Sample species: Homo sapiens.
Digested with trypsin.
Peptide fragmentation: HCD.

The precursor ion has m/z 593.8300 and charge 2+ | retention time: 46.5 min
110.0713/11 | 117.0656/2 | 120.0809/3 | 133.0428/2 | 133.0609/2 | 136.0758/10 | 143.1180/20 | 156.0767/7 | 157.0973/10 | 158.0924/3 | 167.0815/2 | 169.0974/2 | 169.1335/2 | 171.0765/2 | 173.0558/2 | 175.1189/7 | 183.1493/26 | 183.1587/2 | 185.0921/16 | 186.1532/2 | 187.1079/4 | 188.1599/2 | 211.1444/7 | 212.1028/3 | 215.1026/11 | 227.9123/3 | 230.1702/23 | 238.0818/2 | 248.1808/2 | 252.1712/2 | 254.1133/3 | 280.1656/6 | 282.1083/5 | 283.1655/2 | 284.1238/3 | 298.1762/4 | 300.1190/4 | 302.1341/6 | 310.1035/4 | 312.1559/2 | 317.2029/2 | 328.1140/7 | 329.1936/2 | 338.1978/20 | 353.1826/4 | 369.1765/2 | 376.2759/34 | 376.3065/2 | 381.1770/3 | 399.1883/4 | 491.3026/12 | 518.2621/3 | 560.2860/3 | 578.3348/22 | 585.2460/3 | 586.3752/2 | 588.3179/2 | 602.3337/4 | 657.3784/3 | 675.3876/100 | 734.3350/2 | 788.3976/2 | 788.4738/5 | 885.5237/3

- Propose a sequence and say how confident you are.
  {"VDSPLPSDK[+229.1629]": "99%"}

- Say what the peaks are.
    675.39 y4
  376.28 y1
  183.15 int PL-CO
  230.17 cleaved tag
  578.33 y3
  338.20 y4 2+
  185.09 int SP
  491.30 y2
  215.10 b2
  157.10 int SP-CO
  211.14 int PL
  280.17 int SPL-H2O
  302.13 b3
  788.47 y5
  282.11 int DSP-H2O
  300.12 int DSP
  298.18 int SPL
  399.19 b4
  187.11 a2
  657.38 y4-H2O
  885.52 y6
  284.12 b3-H2O
  381.18 b4-H2O
  167.08 int SP-H2O
  329.19 y4-H2O 2+

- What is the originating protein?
  Transmembrane protein 115 (TMEM115, Q12893), residues 318 to 326.

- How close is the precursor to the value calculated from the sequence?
  The theoretical value, m/z 593.8295, yields a relative error of +0.9 ppm.